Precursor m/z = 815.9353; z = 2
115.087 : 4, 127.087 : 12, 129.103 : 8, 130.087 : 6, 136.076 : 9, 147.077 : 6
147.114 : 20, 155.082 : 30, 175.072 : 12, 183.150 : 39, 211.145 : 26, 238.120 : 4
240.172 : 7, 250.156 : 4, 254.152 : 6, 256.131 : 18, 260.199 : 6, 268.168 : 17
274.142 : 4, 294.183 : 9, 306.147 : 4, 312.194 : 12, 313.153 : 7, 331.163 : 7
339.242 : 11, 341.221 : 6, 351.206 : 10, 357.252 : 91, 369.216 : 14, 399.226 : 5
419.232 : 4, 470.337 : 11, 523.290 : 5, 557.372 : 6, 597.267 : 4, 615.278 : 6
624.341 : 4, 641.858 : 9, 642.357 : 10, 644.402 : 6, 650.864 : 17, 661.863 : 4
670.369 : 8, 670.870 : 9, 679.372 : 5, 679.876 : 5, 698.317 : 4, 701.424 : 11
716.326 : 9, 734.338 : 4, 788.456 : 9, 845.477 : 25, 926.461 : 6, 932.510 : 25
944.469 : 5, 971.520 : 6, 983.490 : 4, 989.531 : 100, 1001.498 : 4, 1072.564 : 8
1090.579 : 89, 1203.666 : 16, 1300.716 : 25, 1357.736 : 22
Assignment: SSVGPLTGSGSGSSLPIK 0.99
Modified residues: none; Chemical formula: C69H119N19O26; Calculated monoisotopic mass: 1629.8574 Da; Precursor mass error: -0.8 ppm; Intensity explained: 88%; Bond coverage: 16 of 17; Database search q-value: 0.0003; From protein: Lamin-B receptor (LBR, Q8MLV1); Precursor neutral mass: 1629.856 Da
Fragment annotation: internal-GP-CO 127.087, y1-H2O 129.103, y1-NH3 130.087, a2 147.077, y1 147.114, internal-GP 155.082, b2 175.072, internal-PL-CO 183.150, internal-PL 211.145, internal-VGP 254.152, b3-H2O 256.131, y2 260.199, internal-GPL 268.168, b3 274.142, internal-PLT-H2O 294.183, internal-PLT 312.194, b4-H2O 313.153, b4 331.163, y3-H2O 339.242, y3 357.252, internal-GPLT 369.216, y4 470.337, b6-H2O 523.290, y5 557.372, b7-H2O 624.341, y14-H2O++ 641.858, y14-H2O++ 13C 642.357, y6 644.402, y14++ 650.864, y15-H2O++ 670.369, y15-H2O++ 13C 670.870, y15++ 679.372, y15++ 13C 679.876, y7 701.424, y8 788.456, y9 845.477, y10 932.510, y11-H2O 971.520, y11 989.531, y12-H2O 1072.564, y12 1090.579, y13 1203.666, y14 1300.716, y15 1357.736

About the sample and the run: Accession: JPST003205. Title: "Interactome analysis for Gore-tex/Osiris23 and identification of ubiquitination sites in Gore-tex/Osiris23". Organism: Drosophila melanogaster. The sample: strain: Schneider 2 (S2) cells; material: cultured cells; medium: Sf-900II serum-free medium. Proteins were cut into peptides with trypsin.